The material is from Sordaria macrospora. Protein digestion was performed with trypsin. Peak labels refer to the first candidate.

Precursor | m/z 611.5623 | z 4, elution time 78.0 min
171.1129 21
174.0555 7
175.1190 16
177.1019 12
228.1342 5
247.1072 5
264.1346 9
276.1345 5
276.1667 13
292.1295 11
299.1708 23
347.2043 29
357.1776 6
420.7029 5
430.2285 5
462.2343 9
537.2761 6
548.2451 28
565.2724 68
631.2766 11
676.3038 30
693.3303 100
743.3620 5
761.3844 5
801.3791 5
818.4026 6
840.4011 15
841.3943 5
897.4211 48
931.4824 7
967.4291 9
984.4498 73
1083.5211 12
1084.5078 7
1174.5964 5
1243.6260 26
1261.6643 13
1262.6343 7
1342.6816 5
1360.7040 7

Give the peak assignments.
b2 171.1129
y1 175.1190
int. VQ 228.1342
int. QY-CO 264.1346
int. FQ 276.1345
y2 276.1667
int. QY 292.1295
b3 299.1708
y3 347.2043
int. LNE 357.1776
y6^2 420.7029
int. KDSV 430.2285
b4 462.2343
y4-NH3 548.2451
y4 565.2724
y5-NH3 676.3038
y5 693.3303
b7-NH3 801.3791
b7 818.4026
y6 840.4011
y7 897.4211
b8 931.4824
y8-NH3 967.4291
y8 984.4498
y9 1083.5211
b11-H2O 1243.6260
b12 1360.7040

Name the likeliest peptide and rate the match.
AVQYLNEIKDSVVSGFQW[+31.9898]ATR (0.90)

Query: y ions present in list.
y1, y2, y3, y4, y5, y6, y7, y8 and y9.

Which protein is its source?
Elongation factor 2 (SMACR_00852, A0A8S9A7J5), residues 653 to 673.